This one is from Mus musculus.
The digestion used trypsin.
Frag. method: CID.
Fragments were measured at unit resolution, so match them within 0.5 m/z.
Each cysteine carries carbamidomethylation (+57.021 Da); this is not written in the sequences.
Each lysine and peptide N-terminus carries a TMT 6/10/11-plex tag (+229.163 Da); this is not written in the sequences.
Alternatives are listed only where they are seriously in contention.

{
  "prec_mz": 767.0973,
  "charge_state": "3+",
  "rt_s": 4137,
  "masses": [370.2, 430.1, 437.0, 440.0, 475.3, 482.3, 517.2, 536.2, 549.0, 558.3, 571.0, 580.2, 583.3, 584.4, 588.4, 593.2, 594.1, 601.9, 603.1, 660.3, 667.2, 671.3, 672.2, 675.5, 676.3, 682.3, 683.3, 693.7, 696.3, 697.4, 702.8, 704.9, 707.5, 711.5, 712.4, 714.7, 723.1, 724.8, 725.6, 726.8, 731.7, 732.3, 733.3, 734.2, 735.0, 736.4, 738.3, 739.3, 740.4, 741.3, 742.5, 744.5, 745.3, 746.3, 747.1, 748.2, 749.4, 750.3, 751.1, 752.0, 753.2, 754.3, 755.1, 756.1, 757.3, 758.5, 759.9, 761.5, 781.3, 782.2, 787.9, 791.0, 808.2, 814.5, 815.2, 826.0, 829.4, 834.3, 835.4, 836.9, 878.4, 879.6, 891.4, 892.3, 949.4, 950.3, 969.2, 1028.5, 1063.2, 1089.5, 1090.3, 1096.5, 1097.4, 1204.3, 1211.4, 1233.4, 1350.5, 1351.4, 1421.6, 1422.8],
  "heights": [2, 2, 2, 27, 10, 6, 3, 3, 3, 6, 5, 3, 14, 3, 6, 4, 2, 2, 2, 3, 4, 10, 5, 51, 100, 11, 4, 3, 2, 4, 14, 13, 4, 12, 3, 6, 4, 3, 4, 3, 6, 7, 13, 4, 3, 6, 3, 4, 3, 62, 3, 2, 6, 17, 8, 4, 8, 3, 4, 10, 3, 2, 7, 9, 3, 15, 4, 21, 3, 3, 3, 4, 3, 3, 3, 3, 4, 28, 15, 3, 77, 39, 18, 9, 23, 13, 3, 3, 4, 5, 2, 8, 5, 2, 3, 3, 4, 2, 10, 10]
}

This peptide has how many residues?
Number of residues: 19.

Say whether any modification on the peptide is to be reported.
Nope.

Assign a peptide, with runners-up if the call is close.
#1 TVQLYGPTNFAPVVTHVAR, 99%

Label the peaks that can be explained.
{"583.3": "y5", "682.3": "y6", "781.3": "y7", "878.4": "y8", "949.4": "y9", "475.3": "y9^2", "1096.5": "y10", "704.9": "y13^2", "733.3": "y14^2", "558.3": "b3", "671.3": "b4", "834.3": "b5", "891.4": "b6", "1089.5": "b8", "1350.5": "b10", "676.3": "b10^2", "1421.6": "b11", "711.5": "b11^2", "584.4": "y5 isotope", "672.2": "b4 isotope", "683.3": "y6 isotope", "835.4": "b5 isotope", "879.6": "y8 isotope", "892.3": "b6 isotope", "950.3": "y9 isotope", "1090.3": "b8 isotope", "1097.4": "y10 isotope", "1351.4": "b10 isotope"}

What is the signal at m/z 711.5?
The peak at m/z 711.5 is the ion b11^2, which here means the first 11 residues (TVQLYGPTNFA), charge 2+.

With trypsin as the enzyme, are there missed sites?
None present.